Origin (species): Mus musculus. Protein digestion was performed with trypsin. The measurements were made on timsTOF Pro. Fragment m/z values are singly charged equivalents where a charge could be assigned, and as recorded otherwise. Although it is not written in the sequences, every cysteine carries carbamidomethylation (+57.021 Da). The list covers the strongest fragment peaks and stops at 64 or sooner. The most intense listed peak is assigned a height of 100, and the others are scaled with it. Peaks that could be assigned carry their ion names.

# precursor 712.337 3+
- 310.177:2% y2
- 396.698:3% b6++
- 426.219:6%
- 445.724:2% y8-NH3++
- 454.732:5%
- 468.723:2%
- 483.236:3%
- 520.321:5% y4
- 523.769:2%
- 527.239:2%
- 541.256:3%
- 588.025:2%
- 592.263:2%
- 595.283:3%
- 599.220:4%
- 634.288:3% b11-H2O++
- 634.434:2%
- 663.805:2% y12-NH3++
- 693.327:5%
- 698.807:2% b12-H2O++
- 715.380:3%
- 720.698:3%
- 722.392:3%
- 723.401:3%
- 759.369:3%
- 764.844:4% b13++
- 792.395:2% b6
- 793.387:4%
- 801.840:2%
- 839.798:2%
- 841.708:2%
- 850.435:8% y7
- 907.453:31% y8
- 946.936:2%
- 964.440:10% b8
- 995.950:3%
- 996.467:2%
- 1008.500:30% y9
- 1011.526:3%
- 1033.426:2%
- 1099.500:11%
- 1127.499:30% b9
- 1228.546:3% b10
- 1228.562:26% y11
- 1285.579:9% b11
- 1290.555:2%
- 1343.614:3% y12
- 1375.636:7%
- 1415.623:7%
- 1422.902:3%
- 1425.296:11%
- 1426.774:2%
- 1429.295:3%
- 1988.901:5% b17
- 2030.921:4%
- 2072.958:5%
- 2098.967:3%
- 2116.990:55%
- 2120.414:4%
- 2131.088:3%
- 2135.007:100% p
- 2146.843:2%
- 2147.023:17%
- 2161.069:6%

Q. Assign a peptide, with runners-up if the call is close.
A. DLHDPK(+86.04)DGYTGENSPLYK
Posterior probability: 90%